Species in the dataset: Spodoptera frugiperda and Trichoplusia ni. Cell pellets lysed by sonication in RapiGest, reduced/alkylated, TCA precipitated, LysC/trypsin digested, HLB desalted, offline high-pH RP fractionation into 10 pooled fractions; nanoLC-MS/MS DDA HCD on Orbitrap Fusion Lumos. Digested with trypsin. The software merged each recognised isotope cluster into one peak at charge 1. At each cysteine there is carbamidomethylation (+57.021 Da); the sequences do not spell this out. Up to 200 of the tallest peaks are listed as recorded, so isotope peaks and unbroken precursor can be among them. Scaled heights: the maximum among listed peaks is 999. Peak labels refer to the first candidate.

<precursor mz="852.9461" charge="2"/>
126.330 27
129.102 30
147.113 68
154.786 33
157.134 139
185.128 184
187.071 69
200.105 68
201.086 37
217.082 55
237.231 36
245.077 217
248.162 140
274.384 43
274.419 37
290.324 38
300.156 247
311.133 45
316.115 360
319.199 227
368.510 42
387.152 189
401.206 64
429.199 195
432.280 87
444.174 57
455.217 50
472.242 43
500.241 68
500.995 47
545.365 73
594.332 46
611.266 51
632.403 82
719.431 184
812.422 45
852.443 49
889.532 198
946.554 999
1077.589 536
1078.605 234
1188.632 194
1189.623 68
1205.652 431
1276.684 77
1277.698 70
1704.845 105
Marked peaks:
y1-H2O	129.102
y1	147.113
a2	157.134
b2	185.128
int AD	187.071
int AQ	200.105
int EA	201.086
int DE-CO	217.082
int DE	245.077
y2	248.162
b3	300.156
int ADE	316.115
y3	319.199
int ADEA	387.152
a4	401.206
b4	429.199
y4	432.280
int DEAQ	444.174
a5	472.242
b5	500.241
y5	545.365
y12-H2O(2+)	594.332
b6-NH3	611.266
y6	632.403
y7	719.431
y9	889.532
y10	946.554
y11	1077.589
y12-NH3	1188.632
y12	1205.652
y13	1276.684
Proposed peptide: LADEAQMGGLSSLLATK
ID confidence: firm, 99%
Modified residues: none; Monoisotopic mass: 1703.8764 Da; Mass error: +0.7 ppm; Explained intensity: 85%; Bond coverage: 14 of 16; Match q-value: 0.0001; Neutral mass: 1703.878 Da; Order not fixed by the main ion series: L1-A2, G9-L10